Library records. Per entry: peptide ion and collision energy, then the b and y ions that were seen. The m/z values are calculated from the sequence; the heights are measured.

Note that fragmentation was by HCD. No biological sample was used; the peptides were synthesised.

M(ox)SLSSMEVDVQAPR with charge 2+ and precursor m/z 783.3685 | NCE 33
(175.119 80) [y1]
(235.075 880) [b2]
(272.172 300) [y2]
(343.209 240) [y3]
(348.159 710) [b3]
(435.191 90) [b4]
(471.267 250) [y4]
(522.223 10) [b5]
(570.336 590) [y5]
(653.263 20) [b6]
(685.363 450) [y6]
(782.306 20) [b7]
(784.431 420) [y7]
(913.474 560) [y8]
(996.401 20) [b9]
(1044.514 420) [y9]
(1095.470 10) [b10]
(1131.546 590) [y10]
(1218.578 1000) [y11]
(1331.662 170) [y12]
(1418.694 70) [y13]

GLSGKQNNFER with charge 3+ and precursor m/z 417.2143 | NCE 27
(171.113 180) [b2]
(175.119 110) [y1]
(226.119 10) [y3^2+]
(258.145 20) [b3]
(304.162 80) [y2]
(451.230 170) [y3]
(468.238 150) [y7^2+]
(496.749 160) [y8^2+]
(540.265 1000) [y9^2+]
(565.273 120) [y4]
(679.316 160) [y5]
(807.374 200) [y6]

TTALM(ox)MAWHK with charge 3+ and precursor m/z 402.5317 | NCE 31
(147.113 470) [y1]
(203.103 340) [b2]
(271.148 40) [y4^2+]
(274.140 110) [b3]
(284.172 950) [y2]
(336.668 20) [y5^2+]
(387.224 150) [b4]
(410.186 510) [y6^2+]
(466.728 560) [y7^2+]
(470.251 1000) [y3]
(502.246 330) [y8^2+]
(534.259 90) [b5]
(541.288 730) [y4]
(552.770 120) [y9^2+]
(672.329 980) [y5]
(819.364 880) [y6]
(932.448 150) [y7]

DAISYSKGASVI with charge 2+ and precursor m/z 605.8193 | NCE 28
(132.102 310) [y1]
(187.071 380) [b2]
(231.170 110) [y2]
(300.155 340) [b3]
(318.202 20) [y3]
(387.187 150) [b4]
(446.261 10) [y5]
(490.738 20) [b10^2+]
(512.787 50) [y10^2+]
(550.251 10) [b5]
(574.356 80) [y6]
(637.283 20) [b6]
(661.388 280) [y7]
(824.451 310) [y8]
(911.483 1000) [y9]
(980.468 220) [b10]
(1024.567 80) [y10]
(1079.537 80) [b11]

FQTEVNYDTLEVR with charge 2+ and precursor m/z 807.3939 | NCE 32
(175.119 160) [y1]
(274.187 280) [y2]
(276.134 640) [b2]
(377.182 140) [b3]
(403.230 90) [y3]
(506.225 60) [b4]
(516.314 60) [y4]
(617.362 410) [y5]
(719.336 10) [b6]
(732.389 280) [y6]
(895.452 290) [y7]
(1009.495 830) [y8]
(1108.563 550) [y9]
(1237.606 320) [y10]
(1338.654 1000) [y11]

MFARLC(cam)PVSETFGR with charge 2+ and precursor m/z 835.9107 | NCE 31
(175.119 530) [y1]
(232.140 90) [y2]
(279.116 340) [b2]
(350.153 140) [b3]
(379.209 110) [y3]
(480.257 600) [y4]
(506.254 320) [b4]
(531.765 60) [b9^2+]
(609.299 60) [y5]
(619.338 150) [b5]
(661.338 100) [y11^2+]
(696.331 180) [y6]
(696.856 150) [y12^2+]
(770.390 80) [y13^2+]
(779.369 360) [b6]
(795.400 80) [y7]
(876.422 50) [b7]
(892.452 1000) [y8]
(975.490 290) [b8]
(1052.483 580) [y9]
(1062.522 110) [b9]
(1165.567 630) [y10]
(1191.565 480) [b10]
(1292.613 220) [b11]
(1439.681 80) [b12]
(1496.703 240) [b13]

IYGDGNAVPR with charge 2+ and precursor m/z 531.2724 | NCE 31
(175.119 20) [y1]
(272.172 160) [y2]
(277.155 100) [b2]
(334.176 20) [b3]
(371.240 50) [y3]
(442.277 60) [y4]
(474.730 50) [y9^2+]
(556.320 30) [y5]
(613.342 240) [y6]
(728.369 90) [y7]
(785.390 1000) [y8]
(948.453 330) [y9]

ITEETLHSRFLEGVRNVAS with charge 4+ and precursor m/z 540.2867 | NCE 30
(106.050 100) [y1]
(177.087 30) [y2]
(215.139 120) [b2]
(491.264 50) [y13^3+]
(528.958 20) [y14^3+]
(546.299 20) [y5]
(562.641 40) [y15^3+]
(574.272 20) [b5]
(590.316 30) [b15^3+]
(605.655 100) [y16^3+]
(607.812 50) [b10^2+]
(628.331 40) [b16^3+]
(648.669 320) [y17^3+]
(661.353 110) [b17^3+]
(664.354 30) [b11^2+]
(667.862 210) [y12^2+]
(682.352 1000) [y18^3+]
(685.032 40) [b18^3+]
(702.389 60) [y7]
(736.392 310) [y13^2+]
(792.934 120) [y14^2+]
(831.432 50) [y8]
(843.458 190) [y15^2+]
(884.971 30) [b15^2+]
(907.979 230) [y16^2+]
(972.500 20) [y17^2+]

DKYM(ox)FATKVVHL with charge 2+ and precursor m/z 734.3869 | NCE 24
(132.102 20) [y1]
(244.129 100) [b2]
(269.161 650) [y2]
(368.229 130) [y3]
(407.193 70) [b3]
(467.298 40) [y4]
(554.228 70) [b4]
(595.393 50) [y5]
(600.310 50) [b10^2+]
(612.826 240) [y10^2+]
(668.840 1000) [b11^2+]
(676.873 180) [y11^2+]
(696.440 90) [y6]
(701.296 60) [b5]
(767.477 130) [y7]
(914.546 150) [y8]
(1001.476 50) [b8]
(1061.581 80) [y9]
(1100.544 70) [b9]
(1199.613 410) [b10]
(1224.645 120) [y10]